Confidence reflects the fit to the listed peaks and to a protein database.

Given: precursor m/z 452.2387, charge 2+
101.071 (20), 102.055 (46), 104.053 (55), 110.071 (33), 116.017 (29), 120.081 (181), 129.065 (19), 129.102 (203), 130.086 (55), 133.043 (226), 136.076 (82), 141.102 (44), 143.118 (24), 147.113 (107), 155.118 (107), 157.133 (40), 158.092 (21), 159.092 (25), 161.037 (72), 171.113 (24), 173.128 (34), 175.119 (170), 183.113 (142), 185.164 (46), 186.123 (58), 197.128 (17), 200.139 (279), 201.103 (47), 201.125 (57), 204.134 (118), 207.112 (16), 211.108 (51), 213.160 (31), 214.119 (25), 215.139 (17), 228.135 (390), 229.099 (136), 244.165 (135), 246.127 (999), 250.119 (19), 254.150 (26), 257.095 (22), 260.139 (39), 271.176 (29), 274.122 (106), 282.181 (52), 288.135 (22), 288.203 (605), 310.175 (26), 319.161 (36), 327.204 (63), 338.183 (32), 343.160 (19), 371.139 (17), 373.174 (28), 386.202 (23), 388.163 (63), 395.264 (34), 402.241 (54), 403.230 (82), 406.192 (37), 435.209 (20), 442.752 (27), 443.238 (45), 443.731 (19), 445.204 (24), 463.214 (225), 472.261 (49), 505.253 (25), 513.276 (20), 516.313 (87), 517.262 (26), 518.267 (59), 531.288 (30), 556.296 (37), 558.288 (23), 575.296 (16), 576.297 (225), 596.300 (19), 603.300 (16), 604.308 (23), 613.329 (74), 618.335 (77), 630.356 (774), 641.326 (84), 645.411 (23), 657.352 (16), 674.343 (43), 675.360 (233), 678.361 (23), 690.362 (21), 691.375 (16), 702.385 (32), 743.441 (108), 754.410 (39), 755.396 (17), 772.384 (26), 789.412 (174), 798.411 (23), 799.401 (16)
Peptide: C[Carbamidomethyl]INLDIR
Probability correct: 0.99
Chemical formula: C37H66N12O12S
Calculated mass: 902.4644 Da
Intensity explained: 49%
Bond coverage: 6 of 6
Measured neutral mass: 902.463 Da
Ion assignments: 246.127 a2, 630.356 y5, 288.203 y2, 228.135 int IN, 200.139 int IN-CO, 133.043 a1, 175.119 y1, 743.441 y6, 274.122 b2, 516.313 y4, 403.230 y3, 613.329 y5-NH3, 388.163 b3, 443.238 precursor-H2O²⁺, 271.176 y2-NH3, 386.202 y3-NH3, 158.092 y1-NH3, 343.160 int NLD, 371.139 b3-NH3

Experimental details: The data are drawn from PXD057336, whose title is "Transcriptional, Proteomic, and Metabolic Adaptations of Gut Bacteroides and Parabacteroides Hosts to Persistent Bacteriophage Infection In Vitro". The digesting enzyme was trypsin. Instrument: Orbitrap Exploris 480 (fragmentation by HCD).